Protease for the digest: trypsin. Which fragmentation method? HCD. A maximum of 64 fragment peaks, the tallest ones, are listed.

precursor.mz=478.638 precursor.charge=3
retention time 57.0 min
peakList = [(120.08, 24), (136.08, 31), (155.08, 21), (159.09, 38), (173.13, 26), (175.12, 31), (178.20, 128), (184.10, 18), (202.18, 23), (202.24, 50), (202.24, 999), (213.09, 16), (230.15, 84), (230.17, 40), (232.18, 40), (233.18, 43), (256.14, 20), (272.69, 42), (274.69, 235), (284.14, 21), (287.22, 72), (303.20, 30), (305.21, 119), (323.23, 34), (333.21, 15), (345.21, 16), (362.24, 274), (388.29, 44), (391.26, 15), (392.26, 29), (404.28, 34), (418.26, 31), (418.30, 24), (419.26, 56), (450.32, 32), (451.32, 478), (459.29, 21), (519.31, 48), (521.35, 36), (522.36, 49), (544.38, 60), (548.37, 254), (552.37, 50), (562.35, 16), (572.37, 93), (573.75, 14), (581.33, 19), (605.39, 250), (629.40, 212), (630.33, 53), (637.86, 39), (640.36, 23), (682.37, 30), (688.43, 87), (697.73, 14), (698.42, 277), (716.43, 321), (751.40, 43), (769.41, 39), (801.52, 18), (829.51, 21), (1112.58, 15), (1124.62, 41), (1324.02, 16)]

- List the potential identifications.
  [+304.2071]-GPIGSIGPK[+304.2071] (0.99)

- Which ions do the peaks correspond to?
  155.08 = GP internal; 274.69 = y2(2+); 303.20 = y3(2+); 305.21 = tag ion; 362.24 = b1; 451.32 = y1; 459.29 = b2; 544.38 = a3; 548.37 = y2; 572.37 = b3; 605.39 = y3; 629.40 = b4; 688.43 = a5; 698.42 = b5-H2O; 716.43 = b5; 801.52 = a6; 829.51 = b6

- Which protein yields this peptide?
  Collagen alpha-3(VI) chain (Col6a3, E9PWQ3), residues 2041 to 2049.

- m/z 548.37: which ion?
  The annotation at m/z 548.37 is y2, which stands for the last 2 residues (PK), charge 1+.

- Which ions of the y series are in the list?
  y1, y2 and y3.

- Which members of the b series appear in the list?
  b1, b2, b3, b4, b5 and b6.